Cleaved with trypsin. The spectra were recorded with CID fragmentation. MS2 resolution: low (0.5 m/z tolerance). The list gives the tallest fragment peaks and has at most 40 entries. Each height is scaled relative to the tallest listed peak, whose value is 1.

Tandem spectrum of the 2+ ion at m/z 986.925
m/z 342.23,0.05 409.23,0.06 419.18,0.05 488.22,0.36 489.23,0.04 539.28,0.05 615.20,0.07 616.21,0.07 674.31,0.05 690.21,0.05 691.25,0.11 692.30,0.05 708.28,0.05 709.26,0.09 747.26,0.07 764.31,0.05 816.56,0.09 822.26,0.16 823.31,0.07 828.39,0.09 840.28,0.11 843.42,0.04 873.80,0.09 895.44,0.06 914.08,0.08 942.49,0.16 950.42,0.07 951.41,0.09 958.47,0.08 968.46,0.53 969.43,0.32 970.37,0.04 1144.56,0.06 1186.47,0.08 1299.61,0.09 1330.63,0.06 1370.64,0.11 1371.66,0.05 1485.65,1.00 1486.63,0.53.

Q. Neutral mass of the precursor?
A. Evaluating 2 × (m/z − 1.00728) gives 1971.835 Da.

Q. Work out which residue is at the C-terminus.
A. Lysine (K)

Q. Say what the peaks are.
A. y4 = 488.22, y6 +AD = 674.31, y11 = 1330.63, y13++ +WD = 816.56, y14++ +D = 873.80, b3 +PED = 342.23, b9 = 1186.47, b10 +I = 1299.61, b11 +A = 1370.64, b12 +D = 1485.65, b15++ +PED = 914.08, a5 = 615.20, y4 iso1 = 489.23, b11 iso1 = 1371.66, b12 iso1 = 1486.63

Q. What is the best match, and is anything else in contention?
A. PEDWDEREEIADPEDK (almost certain)

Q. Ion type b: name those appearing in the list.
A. b3, b9, b10, b11, b12 and b15.

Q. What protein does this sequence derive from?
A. Calreticulin (Q9STD3), residues 219 to 234.

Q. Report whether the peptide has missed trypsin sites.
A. 1: after R7.

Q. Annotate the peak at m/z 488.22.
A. m/z 488.22 = y4; the last 4 residues (PEDK), charge 1+.